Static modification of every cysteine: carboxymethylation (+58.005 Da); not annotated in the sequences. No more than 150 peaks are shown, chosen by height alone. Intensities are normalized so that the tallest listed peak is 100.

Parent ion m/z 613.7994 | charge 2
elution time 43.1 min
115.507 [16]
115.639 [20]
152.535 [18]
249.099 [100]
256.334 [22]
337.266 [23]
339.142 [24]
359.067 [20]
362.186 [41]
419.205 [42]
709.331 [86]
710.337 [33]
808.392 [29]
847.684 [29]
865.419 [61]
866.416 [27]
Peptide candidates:
* (pyro)-QHLGVSFGENR, probability 90%
Mass error: +0.2 ppm
Explained intensity: 71%
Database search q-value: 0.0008
Measured neutral mass: 1225.584 Da
Residues the ladder does not order: Q1-H2, S6-R11
Fragment matches:
b2: 249.099
y6: 709.331
y8: 865.419
b4: 419.205
b3: 362.186
y6 13C: 710.337
y7: 808.392
y8 13C: 866.416

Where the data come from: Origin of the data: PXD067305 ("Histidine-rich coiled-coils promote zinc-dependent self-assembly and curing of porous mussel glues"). Origin (species): Mytilus edulis. The peptides come from proteins digested with trypsin. The data come from Orbitrap Fusion.